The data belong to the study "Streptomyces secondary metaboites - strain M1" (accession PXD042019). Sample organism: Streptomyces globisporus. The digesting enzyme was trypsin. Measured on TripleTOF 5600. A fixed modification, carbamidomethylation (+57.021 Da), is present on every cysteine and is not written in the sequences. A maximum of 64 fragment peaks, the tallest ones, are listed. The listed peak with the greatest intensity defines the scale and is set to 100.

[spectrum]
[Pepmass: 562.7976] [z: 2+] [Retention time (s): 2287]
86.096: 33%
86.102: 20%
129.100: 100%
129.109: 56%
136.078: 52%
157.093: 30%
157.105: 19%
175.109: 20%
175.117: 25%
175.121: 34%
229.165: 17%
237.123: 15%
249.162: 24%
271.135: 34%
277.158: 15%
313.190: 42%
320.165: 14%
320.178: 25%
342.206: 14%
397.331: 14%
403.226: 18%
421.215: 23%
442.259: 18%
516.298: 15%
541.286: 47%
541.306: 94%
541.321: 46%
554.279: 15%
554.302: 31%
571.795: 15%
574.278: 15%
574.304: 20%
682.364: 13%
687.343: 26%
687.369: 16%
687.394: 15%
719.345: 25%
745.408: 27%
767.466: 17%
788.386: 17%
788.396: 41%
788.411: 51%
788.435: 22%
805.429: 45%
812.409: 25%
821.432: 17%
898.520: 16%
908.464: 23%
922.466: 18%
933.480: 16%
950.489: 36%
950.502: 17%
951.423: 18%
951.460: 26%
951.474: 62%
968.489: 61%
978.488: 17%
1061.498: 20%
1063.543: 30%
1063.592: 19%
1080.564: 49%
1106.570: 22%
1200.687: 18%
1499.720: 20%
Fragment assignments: 175.117 = y1; 805.429 = y6; 403.226 = y6²⁺; 968.489 = y7; 320.165 = b2; 421.215 = b3; 821.432 = b6; 950.489 = b7; 442.259 = y3-H2O; 574.278 = y4-NH3; 687.369 = y5-NH3; 788.411 = y6-NH3; 951.474 = y7-NH3; 129.100 = a1; 554.279 = precursor-NH3²⁺; 86.096 = imm(L/I); 136.078 = imm(Y)
Best hit: [Carbamyl]-IYTLMRER
Estimated probability: 0.70
Runners-up: something unlisted (prob. 0.30)
Precursor neutral mass: 1123.581 Da